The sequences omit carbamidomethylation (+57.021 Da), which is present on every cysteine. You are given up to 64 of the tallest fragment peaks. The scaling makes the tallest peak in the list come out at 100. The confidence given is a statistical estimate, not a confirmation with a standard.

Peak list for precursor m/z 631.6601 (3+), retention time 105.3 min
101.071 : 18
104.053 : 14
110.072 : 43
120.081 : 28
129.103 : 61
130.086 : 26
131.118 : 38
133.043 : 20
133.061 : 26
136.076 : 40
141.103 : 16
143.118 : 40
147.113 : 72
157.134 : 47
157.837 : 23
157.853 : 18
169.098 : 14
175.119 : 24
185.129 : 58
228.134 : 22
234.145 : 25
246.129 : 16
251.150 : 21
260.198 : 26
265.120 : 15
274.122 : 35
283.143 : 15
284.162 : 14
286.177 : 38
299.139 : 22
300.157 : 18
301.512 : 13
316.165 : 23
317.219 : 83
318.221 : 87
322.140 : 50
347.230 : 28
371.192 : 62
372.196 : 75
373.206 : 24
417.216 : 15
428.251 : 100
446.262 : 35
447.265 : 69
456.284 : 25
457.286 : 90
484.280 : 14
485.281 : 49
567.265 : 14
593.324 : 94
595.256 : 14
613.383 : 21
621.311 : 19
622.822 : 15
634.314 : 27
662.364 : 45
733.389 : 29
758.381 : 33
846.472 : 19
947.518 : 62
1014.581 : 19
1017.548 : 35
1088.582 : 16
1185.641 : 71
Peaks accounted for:
y1 147.113
y2 234.145
y4 428.251
y6 662.364
y10 1017.548
y11 1088.582
y12 1185.641
y12++ 593.324
b2 274.122
b5 595.256
y1-H2O 129.103
y1-NH3 130.086
a2 246.129
int(GGI) 228.134
int(PAGG) 283.143
int(TYG) 322.140
Imm-Q 101.071
Imm-H 110.072
Imm-C(cam) 133.043
Imm-Y 136.076
Plausible peptides:
#1 ICTYGLPAGGIQPHPPSK 0.99
Modifications: only the fixed ones; Precursor mass error: -1.6 ppm; Intensity explained: 36%; Cleavages seen: 9 of 17

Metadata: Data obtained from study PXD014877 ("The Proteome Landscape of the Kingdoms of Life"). Experimental condition: organism: Gallus gallus; fraction: high-pH fraction 7. The sample was digested using trypsin. Instrument: Q Exactive; fragmentation: HCD.